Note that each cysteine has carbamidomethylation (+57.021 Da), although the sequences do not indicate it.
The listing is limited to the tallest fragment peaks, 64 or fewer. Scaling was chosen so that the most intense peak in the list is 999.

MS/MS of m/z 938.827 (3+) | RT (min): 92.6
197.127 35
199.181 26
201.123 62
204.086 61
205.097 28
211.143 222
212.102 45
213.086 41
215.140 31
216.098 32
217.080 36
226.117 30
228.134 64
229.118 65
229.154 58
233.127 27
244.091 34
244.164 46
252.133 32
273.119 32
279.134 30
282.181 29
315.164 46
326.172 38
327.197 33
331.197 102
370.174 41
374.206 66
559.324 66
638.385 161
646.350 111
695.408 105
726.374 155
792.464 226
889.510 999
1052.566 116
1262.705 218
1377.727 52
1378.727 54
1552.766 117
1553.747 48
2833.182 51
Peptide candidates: {"AGLGKPSDPSNAASALDPLYPPGPPISPK": "90%"}
Formula: C127H200N32O40
Calculated mass: 2813.4600 Da
Cleavages seen: 10 of 28
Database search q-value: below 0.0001
Ion assignments: y2 at 244.164; y3 at 331.197; y6 at 638.385; y7 at 695.408; y8 at 792.464; y9 at 889.510; y10 at 1052.566; y12 at 1262.705; y13 at 1377.727; b8 at 726.374; b17 at 1552.766; int(IS) at 201.123; int(PL) at 211.143; int(DP) at 213.086; int(GLG) at 228.134; int(LD) at 229.118; int(PPG) at 252.133; int(SNA) at 273.119; int(LDP) at 326.172; int(PLY) at 374.206; int(PPGPPI) at 559.324; y13 isotope at 1378.727

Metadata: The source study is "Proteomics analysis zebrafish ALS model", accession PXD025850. Sample: Danio rerio. Larvae lysed, TCA/acetone precipitation, urea, DTT reduction, iodoacetamide alkylation, trypsin digestion, C18 ZipTip cleanup; Easy-nLC II nanoLC on C18 column coupled to Q Exactive, data-dependent top17, 140 min gradient. Protease for the digest: trypsin. Instrument used: Q Exactive.